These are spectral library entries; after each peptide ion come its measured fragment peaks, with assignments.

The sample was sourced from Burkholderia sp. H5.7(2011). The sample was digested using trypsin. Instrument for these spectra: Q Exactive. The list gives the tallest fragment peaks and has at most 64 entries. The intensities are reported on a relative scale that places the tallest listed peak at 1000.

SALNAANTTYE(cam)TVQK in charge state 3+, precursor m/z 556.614
129.103(840) "y1-H2O"
130.087(213) "y1-NH3"
131.082(840) "a2"
136.076(727) "Imm-Y"
141.066(136) "b2-H2O"
141.103(134)
147.113(357) "y1"
157.134(143)
158.093(145)
159.077(1000) "b2"
169.098(140)
171.113(178)
173.129(186)
174.123(120)
175.120(195)
186.088(294)
187.072(293)
199.109(192)
201.123(130)
204.099(103)
227.103(182)
228.134(277)
240.135(113)
257.125(125) "int NAA"
257.162(173) "y2-H2O"
258.145(252) "y2-NH3"
272.163(132) "b3"
275.171(211) "y2"
285.157(100)
299.172(158) "int ALN"
301.188(192)
315.131(312)
328.151(159)
350.135(96)
374.242(140) "y3"
413.214(106)
433.173(101) "int TYE(cam)-H2O"
440.217(91) "b5-NH3"
451.183(91) "int TYE(cam)"
456.231(117)
457.239(184) "b5"
475.291(293) "y4"
476.287(136)
497.259(477)
512.284(131)
530.295(285)
547.784(96)
586.318(113)
596.307(92)
661.353(299) "y5"
666.370(428)
758.445(102)
767.414(159)
824.419(526) "y6"
825.418(592)
829.482(244)
900.482(109)
925.466(138) "y7"
926.471(193)
928.486(102)
946.516(103)
993.514(382)
1017.546(121)
1027.528(139)
Match confidence: fairly high

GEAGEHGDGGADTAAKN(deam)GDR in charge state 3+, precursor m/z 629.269
141.066(42)
147.113(32)
159.076(125) "a2"
173.092(41) "int TA"
175.119(366) "y1"
187.071(323) "b2"
200.139(50) "int AK"
208.371(99)
208.394(70)
258.111(104) "b3"
287.135(43) "y5-NH3^2"
295.647(161) "y5^2"
331.167(140) "y6^2"
347.168(479) "y3"
366.685(142) "y7^2"
395.165(34) "int AGEH"
416.186(42)
417.211(465) "y8^2"
434.165(33) "b10^2"
444.178(44) "b5"
445.169(58) "y4-NH3"
462.195(1000) "y4"
481.548(247)
518.553(37)
527.701(49)
537.901(41)
543.568(124) "y17^3"
547.862(36)
547.945(57)
553.228(37)
561.240(35)
561.582(36)
567.254(506) "y12^2"
567.579(243)
567.767(50)
568.716(150) "b13-H2O^2"
577.722(150) "b13^2"
581.231(202) "b6"
590.291(445) "y5"
591.669(64)
610.230(47)
617.927(38)
620.373(39)
623.265(172) "p-H2O^3"
625.268(39)
644.284(42) "y14-H2O^2"
653.289(278) "y14^2"
661.326(433) "y6"
712.811(38) "b16^2"
721.820(275) "y15^2"
732.364(241) "y7"
753.279(105) "b8"
796.278(50)
814.844(39) "y17^2"
833.411(117) "y8"
850.364(37) "y18^2"
867.316(159) "b10"
938.353(119) "b11"
1053.395(390) "b12"
1136.406(51)
1154.434(51) "b13"
1225.469(65) "b14"
1296.505(57) "b15"
Match confidence: high